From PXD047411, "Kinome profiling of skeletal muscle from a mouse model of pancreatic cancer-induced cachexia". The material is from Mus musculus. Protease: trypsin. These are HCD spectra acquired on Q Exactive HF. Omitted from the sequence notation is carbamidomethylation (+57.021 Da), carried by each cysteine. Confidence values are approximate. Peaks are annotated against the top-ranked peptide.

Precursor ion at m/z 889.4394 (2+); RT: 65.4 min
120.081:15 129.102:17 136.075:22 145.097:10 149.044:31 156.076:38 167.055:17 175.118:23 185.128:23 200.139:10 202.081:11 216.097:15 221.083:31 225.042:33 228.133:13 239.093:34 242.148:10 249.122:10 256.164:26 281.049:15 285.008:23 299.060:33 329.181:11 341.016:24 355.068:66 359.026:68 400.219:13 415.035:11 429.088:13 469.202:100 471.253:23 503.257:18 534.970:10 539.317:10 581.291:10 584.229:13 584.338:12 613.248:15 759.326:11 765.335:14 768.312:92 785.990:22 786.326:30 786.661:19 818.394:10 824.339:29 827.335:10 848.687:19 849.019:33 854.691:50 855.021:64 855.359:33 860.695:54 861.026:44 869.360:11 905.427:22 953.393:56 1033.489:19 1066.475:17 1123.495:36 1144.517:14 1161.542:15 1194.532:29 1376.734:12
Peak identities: y(1) (156.076), y(4) (469.202), y(5) (584.229), y(7) (768.312), y(9) (953.393), y(10) (1066.475), y(11) (1123.495), y(12) (1194.532), b(2) (185.128), b(3) (256.164), b(5) (471.253), b(6) (584.338), internal GIG (228.133), internal LAG (242.148), internal TNL (329.181), internal ATNL (400.219)
Candidate: IAATNLAGIGQPSDPSEH (almost certain)
Modified residues: none; Formula: C75H120N22O28; Monoisotopic mass: 1776.8642 Da; Precursor mass error: +0.0 ppm; Explained intensity: 31%; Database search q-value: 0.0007; Protein match: Myomesin 2 (Myom2, Q14BI5); Position in protein: 785-802